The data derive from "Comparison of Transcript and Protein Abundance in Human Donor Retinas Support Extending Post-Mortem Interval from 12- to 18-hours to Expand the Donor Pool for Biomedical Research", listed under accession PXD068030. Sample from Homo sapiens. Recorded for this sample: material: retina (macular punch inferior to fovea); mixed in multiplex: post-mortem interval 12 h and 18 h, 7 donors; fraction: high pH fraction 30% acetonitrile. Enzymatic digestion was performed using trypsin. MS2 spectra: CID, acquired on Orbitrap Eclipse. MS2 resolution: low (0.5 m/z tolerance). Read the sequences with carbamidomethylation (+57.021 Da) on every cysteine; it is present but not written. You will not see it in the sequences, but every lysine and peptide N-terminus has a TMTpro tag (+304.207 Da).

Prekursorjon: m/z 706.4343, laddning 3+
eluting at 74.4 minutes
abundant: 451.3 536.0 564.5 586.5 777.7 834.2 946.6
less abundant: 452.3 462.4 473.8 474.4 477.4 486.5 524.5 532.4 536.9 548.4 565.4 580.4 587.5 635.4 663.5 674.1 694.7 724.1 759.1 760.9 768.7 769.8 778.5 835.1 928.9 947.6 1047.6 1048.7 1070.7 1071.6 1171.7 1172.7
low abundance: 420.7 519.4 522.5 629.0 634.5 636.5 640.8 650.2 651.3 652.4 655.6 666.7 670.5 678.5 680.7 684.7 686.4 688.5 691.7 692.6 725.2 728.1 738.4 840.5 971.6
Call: AGVPAASLVTPADVIK (confidence 99%)
Mods: only the fixed ones; Chemical formula: C84[13C]14H167N19[15N]4O27; Monoisotopic mass: 2116.2753 Da; Explained intensity: 70%; Backbone bonds with an ion: 9 of 15; Source protein: Electrogenic aspartate/glutamate antiporter SLC25A12, mitochondrial (SLC25A12, O75746); Neutral mass: 2116.281 Da; Specificity: one end was not made by the enzyme; Residues whose order the peaks leave open: A1-V3, P4-A6, S7-L8, P11-A12
Fragment annotation:
mz,ion
451.3,y(1)
452.3,y(1) iso1
473.8,y(6)²⁺
477.4,b(8)-H2O²⁺
486.5,b(8)²⁺
524.5,y(7)²⁺
532.4,b(3)
536.0,b(9)²⁺
564.5,y(2)
565.4,y(2) iso1
586.5,b(10)²⁺
663.5,y(3)
670.5,b(12)²⁺
674.1,y(10)²⁺
728.1,b(13)²⁺
768.7,b(14)-H2O²⁺
777.7,b(14)²⁺
778.5,y(4)
834.2,b(15)²⁺
840.5,b(7)-H2O
946.6,y(6)
947.6,y(6) iso1
971.6,b(8)
1047.6,y(7)
1048.7,y(7) iso1
1070.7,b(9)
1071.6,b(9) iso1
1171.7,b(10)
1172.7,b(10) iso1